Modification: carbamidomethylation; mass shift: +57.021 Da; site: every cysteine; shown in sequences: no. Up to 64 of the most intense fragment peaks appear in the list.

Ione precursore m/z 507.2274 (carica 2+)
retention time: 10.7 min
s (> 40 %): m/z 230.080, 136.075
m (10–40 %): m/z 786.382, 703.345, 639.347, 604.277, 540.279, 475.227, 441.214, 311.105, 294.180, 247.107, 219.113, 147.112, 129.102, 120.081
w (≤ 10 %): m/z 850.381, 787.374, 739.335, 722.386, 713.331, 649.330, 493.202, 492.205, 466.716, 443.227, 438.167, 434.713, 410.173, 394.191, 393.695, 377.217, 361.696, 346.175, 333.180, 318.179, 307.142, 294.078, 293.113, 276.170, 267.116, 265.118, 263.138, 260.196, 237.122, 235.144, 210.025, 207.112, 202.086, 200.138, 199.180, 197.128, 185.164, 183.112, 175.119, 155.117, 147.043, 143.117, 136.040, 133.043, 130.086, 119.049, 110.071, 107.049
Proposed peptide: YM(+15.99)VYM(+15.99)FK
Probability: 99%
Formula: C48H68N8O12S2; Mass error: +0.4 ppm; Protein's organism: Dictyostelium discoideum; Observed mass: 1012.440 Da
Assignments: 147.112 y1 | 294.180 y2 | 441.214 y3 | 604.277 y4 | 703.345 y5 | 850.381 y6 | 311.105 b2 | 410.173 b3 | 129.102 y1-H2O | 130.086 y1-NH3 | 276.170 y2-H2O | 377.217 y3-CH4SO | 540.279 y4-CH4SO | 639.347 y5-CH4SO | 786.382 y6-CH4SO | 247.107 b2-CH4SO | 346.175 b3-CH4SO | 475.227 precursor-CH4SO(2+) | 235.144 internal-VY-CO | 263.138 internal-VY | 120.081 Imm-F | 136.075 Imm-Y

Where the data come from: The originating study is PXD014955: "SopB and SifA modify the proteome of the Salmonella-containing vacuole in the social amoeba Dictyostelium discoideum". Species listed for the study: Dictyostelium discoideum and Salmonella enterica subsp. enterica serovar Typhimurium str. 14028S. The study asks how the Salmonella Typhimurium effectors SopB and SifA remodel the Salmonella-containing vacuole in the amoeba Dictyostelium discoideum. Fractions enriched in the vacuoles were isolated from amoebae infected with wild-type, sopB or sifA bacteria and analysed by gel-fractionated shotgun proteomics. Experimental condition: fraction: gel slice 7. Proteins were digested with trypsin. Instrument: Q Exactive; fragmentation: HCD.